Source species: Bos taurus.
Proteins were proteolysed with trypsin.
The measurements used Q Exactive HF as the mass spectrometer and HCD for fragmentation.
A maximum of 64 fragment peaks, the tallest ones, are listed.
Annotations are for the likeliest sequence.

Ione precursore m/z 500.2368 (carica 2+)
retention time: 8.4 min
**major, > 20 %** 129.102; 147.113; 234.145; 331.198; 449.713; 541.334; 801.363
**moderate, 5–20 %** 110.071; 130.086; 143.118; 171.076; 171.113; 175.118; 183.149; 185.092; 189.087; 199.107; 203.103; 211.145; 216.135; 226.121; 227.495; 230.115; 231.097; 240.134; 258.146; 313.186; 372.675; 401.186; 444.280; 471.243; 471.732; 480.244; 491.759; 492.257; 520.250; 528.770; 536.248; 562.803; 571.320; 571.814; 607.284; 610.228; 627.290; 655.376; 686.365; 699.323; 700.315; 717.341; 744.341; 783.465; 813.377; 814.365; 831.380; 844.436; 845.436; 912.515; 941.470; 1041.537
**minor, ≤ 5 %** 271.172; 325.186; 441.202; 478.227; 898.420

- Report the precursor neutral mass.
  It is 998.459 Da, since (m/z − 1.00728) × 2 gives that value.

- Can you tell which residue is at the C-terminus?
  K, that is, lysine.

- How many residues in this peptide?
  Number of residues: 9.

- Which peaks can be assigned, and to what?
  imm. H (110.071), y1-H2O (129.102), y1-NH3 (130.086), y1 (147.113), a2 (171.113), b2 (199.107), y2-NH3 (258.146), y6^2+ (372.675), y7^2+ (401.186), y8-NH3^2+ (441.202), y8^2+ (449.713), y4 (536.248), y5 (607.284), y6 (744.341), y7 (801.363), y8 (898.420)

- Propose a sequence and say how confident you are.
  * TPGHAC(+57.02)TQK | near certain, 99%